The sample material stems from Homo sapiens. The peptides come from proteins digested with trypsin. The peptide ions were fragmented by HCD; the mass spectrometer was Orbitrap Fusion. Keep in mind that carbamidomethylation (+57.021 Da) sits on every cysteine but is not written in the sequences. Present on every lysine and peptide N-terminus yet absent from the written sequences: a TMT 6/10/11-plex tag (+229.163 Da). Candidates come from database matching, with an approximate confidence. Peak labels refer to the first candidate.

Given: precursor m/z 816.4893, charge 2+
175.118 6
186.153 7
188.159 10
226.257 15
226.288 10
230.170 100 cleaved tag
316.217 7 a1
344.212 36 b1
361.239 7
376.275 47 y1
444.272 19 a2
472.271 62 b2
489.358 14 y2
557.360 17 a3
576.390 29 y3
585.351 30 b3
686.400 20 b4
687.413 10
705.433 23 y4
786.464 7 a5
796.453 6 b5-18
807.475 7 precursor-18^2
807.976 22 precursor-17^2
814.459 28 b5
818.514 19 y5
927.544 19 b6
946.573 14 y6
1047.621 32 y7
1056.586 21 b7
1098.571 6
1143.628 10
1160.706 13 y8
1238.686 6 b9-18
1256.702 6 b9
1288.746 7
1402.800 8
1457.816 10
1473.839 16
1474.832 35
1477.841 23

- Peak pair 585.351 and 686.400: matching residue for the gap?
  Peak-to-peak difference 101.049; matches threonine (T), residue mass 101.048.

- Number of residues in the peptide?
  Residue count: 10.

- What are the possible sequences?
  NQITQLESLK (confidence 0.99)

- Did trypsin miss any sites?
  There are none.